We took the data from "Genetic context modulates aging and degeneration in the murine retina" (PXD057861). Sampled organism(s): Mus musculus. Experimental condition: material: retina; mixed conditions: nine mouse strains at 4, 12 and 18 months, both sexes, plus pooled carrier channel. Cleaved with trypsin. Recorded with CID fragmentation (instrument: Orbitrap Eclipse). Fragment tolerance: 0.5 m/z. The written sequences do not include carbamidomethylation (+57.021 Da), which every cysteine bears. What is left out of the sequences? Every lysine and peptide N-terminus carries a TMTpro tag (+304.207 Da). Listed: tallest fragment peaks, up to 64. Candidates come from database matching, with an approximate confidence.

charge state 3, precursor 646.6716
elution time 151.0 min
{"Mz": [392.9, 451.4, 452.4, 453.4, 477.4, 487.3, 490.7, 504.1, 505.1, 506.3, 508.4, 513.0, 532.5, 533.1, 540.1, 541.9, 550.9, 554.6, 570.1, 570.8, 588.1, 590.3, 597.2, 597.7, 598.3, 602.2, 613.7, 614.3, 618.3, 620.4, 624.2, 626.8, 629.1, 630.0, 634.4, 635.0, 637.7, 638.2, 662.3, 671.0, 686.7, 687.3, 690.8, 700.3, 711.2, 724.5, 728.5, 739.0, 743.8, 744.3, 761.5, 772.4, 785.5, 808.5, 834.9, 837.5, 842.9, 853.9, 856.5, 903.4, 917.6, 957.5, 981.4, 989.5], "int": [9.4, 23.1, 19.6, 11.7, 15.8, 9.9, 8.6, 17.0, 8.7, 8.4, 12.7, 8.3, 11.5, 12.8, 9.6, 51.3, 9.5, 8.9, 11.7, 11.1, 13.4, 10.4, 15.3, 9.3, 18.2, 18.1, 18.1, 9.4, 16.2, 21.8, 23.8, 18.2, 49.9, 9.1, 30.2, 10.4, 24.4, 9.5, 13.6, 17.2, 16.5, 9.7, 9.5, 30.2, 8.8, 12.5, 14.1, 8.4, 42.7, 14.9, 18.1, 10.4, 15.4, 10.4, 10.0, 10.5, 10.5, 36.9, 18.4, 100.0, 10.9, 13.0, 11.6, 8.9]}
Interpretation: FFEGPVTGIFSGYVN
Confidence in the match: good, 90%
Chemical formula: C87[13C]7H133N17[15N]2O25; Explained intensity: 30%; Bond coverage: 8 of 14; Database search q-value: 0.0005; Taxon: Mus musculus; Precursor neutral mass: 1936.993 Da; Specificity: one end was not made by the enzyme; Order taken from the database: F1-E3, P5-V6, G8-F10, G12-Y13
Assignments:
- 541.9: b7^2
- 700.3: b10^2
- 728.5: b3
- 743.8: b11^2
- 785.5: b4
- 853.9: b13^2
- 856.5: y8
- 903.4: b14^2
- 957.5: y9